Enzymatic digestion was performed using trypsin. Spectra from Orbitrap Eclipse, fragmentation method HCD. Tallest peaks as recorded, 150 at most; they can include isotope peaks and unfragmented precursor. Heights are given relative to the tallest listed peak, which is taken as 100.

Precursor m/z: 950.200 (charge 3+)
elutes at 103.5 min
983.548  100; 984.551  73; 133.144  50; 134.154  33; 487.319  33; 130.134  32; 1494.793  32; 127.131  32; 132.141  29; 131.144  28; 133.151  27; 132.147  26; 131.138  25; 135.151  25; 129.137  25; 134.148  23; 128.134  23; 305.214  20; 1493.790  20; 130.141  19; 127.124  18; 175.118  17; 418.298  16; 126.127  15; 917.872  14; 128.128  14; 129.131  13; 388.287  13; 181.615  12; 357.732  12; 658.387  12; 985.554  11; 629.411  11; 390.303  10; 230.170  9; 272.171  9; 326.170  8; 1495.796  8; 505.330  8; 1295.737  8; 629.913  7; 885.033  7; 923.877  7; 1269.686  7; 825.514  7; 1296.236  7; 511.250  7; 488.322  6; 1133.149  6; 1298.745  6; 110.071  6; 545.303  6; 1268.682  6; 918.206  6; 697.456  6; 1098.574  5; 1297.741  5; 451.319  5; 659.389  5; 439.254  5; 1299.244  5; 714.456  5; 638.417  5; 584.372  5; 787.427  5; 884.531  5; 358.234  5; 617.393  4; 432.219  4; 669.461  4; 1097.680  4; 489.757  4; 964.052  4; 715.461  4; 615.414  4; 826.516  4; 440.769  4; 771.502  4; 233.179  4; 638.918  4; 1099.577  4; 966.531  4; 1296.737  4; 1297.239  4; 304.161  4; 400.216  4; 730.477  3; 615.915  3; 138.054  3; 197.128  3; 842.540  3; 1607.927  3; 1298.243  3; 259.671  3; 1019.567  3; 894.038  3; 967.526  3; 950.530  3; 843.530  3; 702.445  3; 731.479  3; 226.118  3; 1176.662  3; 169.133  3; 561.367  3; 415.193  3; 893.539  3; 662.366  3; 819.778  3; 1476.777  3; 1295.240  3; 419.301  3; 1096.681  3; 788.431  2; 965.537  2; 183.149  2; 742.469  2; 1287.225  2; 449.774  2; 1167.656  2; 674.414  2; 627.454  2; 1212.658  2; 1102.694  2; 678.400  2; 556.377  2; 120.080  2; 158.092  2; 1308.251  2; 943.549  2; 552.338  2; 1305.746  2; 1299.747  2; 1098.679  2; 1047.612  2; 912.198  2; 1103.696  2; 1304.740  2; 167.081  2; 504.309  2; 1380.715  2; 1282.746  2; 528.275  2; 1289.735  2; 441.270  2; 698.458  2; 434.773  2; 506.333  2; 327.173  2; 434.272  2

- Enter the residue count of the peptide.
  Residue count: 19.

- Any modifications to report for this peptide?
  Yes, it bears a TMTpro tag on the N-terminus, phosphorylation on S2 and a TMTpro tag on K6.

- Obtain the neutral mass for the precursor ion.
  It is 2847.578 Da, since (m/z − 1.00728) × 3 gives that value.

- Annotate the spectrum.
  126.127 = tag reporter, 127.124 = tag reporter, 127.131 = tag reporter, 128.128 = tag reporter, 128.134 = tag reporter, 129.131 = tag reporter, 129.137 = tag reporter, 130.134 = tag reporter, 130.141 = tag reporter, 131.138 = tag reporter, 131.144 = tag reporter, 132.141 = tag reporter, 132.147 = tag reporter, 133.144 = tag reporter, 133.151 = tag reporter, 134.148 = tag reporter, 134.154 = tag reporter, 135.151 = tag reporter, 158.092 = y1-NH3, 169.133 = internal PV-CO, 175.118 = y1, 197.128 = internal PV, 226.118 = internal PQ, 304.161 = y2, 305.214 = whole tag, 326.170 = internal LDP, 327.173 = internal LDP isotope, 390.303 = a1, 415.193 = y3-NH3, 418.298 = b1, 419.301 = b1 isotope, 432.219 = y3, 439.254 = internal PVEI, 487.319 = b2-H3PO4, 488.322 = b2-H3PO4 isotope, 511.250 = internal PQGLD, 528.275 = y4-NH3, 545.303 = y4, 552.338 = internal PVEIL, 561.367 = internal QK[+304.2071], 584.372 = b3-H3PO4, 629.411 = b6-H3PO4++, 629.913 = b6-H3PO4++ isotope, 658.387 = y5, 659.389 = y5 isotope, 678.400 = b6++, 697.456 = b4-H3PO4, 698.458 = b4-H3PO4 isotope, 771.502 = internal PIQK[+304.2071], 787.427 = y6, 788.431 = y6 isotope, 825.514 = b5-H3PO4, 826.516 = b5-H3PO4 isotope, 884.531 = b11-H3PO4++, 885.033 = b11-H3PO4++ isotope, 965.537 = y8-H2O, 966.531 = y8-NH3, 967.526 = y8-NH3 isotope, 983.548 = y8, 984.551 = y8 isotope, 985.554 = y8 2nd isotope, 1098.574 = y9, 1099.577 = y9 isotope, 1268.682 = y11, 1269.686 = y11 isotope, 1476.777 = y13-NH3, 1493.790 = y13, 1494.793 = y13 isotope, 1495.796 = y13 2nd isotope

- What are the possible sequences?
  [+304.2071]-IS[+79.9663]PIQK[+304.2071]PQGLDPVEILQER, secure

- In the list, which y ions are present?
  y1, y2, y3, y4, y5, y6, y8, y9, y11 and y13.

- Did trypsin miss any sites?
  Count: 0.

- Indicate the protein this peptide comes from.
  SWI/SNF-related matrix-associated actin-dependent regulator of chromatin subfamily A member 2 (SMARCA2, P51531), residues 328 to 346.

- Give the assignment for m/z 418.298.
  m/z 418.298 corresponds to b1, i.e. the first residue (I), charge 1+.